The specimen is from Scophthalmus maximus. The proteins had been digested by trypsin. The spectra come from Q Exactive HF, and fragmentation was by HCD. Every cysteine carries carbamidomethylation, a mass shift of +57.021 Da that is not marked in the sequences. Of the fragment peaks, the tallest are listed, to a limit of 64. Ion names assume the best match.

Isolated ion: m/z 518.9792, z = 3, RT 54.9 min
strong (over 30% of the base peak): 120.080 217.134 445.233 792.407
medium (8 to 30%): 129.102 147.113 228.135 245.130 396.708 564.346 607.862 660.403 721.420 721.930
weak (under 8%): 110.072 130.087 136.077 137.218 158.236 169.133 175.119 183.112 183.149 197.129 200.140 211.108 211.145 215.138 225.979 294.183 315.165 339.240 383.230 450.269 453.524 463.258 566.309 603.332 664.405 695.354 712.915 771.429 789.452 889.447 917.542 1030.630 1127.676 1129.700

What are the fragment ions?
Imm-F 120.080; y1-H2O 129.102; y1-NH3 130.087; y1 147.113; y3 2+ 197.129; a2 200.140; b2-NH3 211.108; b2 228.135; internal NLS 315.165; internal PLK 339.240; y4 450.269; y10 2+ 564.346; y11 2+ 607.862; y6 660.403; y12 2+ 664.405; y13-NH3 2+ 712.915; y13 2+ 721.420; y7 789.452; y8 917.542; y9 1030.630; y10 1127.676

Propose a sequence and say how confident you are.
LNLSPLKEPLGFVK - near certain, 99%

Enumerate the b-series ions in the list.
b2.

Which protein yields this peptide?
SCA7 domain-containing protein (F2P81_018776, A0A6A4SEU6), residues 124 to 137; it is shared, with other genes numbering 2.

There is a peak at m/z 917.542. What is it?
It is y8 at m/z 917.542: the last 8 residues (KEPLGFVK), charge 1+.

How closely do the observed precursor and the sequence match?
From the calculated m/z, 518.9800, an error of -1.5 ppm follows.